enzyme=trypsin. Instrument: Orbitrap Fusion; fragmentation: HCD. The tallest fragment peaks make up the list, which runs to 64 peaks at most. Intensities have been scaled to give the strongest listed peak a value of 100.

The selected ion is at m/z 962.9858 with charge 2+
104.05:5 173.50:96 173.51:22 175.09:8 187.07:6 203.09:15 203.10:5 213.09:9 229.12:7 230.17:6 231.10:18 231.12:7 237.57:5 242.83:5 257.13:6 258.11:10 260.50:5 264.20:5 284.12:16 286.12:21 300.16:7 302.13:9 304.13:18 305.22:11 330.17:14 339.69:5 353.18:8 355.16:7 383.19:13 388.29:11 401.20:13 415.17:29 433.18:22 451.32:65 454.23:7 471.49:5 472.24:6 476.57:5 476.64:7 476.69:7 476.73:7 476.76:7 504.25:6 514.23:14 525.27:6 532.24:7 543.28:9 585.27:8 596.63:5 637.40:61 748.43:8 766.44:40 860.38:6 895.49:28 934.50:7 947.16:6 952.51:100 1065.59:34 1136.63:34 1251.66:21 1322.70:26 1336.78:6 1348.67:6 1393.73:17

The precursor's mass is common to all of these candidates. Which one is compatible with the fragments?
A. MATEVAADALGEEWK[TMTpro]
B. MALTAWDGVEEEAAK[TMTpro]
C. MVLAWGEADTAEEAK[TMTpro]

The answer is A, MATEVAADALGEEWK[TMTpro].

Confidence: 0.99
Peak annotations: 451.32 [y1], 637.40 [y2], 766.44 [y3], 895.49 [y4], 952.51 [y5], 1065.59 [y6], 1136.63 [y7], 1251.66 [y8], 1322.70 [y9], 1393.73 [y10], 203.09 [b2], 304.13 [b3], 433.18 [b4], 532.24 [b5], 860.38 [b9], 748.43 [y3-H2O], 934.50 [y5-H2O], 286.12 [b3-H2O], 415.17 [b4-H2O], 514.23 [b5-H2O], 585.27 [b6-H2O], 175.09 [a2], 504.25 [a5], 187.07 [int. AD], 203.10 [int. TE-CO], 213.09 [int. TE-H2O], 229.12 [int. EV], 231.10 [int. TE], 258.11 [int. AAD], 284.12 [int. ATE-H2O], 300.16 [int. EVA], 302.13 [int. ATE], 330.17 [int. TEV], 401.20 [int. ATEV], 104.05 [imm(M)], 305.22 [cleaved tag]